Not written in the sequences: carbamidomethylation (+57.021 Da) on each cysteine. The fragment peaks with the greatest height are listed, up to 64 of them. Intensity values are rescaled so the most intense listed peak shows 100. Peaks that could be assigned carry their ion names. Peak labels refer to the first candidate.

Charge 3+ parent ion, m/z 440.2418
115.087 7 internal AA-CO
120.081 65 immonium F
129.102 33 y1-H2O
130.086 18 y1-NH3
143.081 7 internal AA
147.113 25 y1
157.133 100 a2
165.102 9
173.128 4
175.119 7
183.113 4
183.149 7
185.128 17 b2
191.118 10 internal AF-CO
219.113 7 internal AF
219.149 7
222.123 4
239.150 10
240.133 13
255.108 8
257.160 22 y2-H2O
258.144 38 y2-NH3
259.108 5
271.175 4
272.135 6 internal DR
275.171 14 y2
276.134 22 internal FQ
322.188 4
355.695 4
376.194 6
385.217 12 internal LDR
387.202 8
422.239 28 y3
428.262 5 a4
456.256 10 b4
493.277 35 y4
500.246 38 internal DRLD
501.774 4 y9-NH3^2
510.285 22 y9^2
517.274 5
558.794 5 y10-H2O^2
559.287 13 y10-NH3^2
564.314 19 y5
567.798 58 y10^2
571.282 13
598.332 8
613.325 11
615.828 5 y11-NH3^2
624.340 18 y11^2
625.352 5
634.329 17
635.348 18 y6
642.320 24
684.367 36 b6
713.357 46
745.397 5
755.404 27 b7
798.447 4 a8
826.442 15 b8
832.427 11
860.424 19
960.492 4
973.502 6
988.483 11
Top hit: ALDRLDAAAFQK
Probability correct: 99%
Next best: n/a
Molecular formula: C58H95N17O18 | Theoretical neutral mass: 1317.7041 Da | Mass error: -0.4 ppm | Explained intensity: 72% | Cleavages seen: 10 of 11 | Organism: Homo sapiens | Order taken from the database: L5-D6

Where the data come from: The sample was sourced from Homo sapiens. Method used for fragmentation: HCD.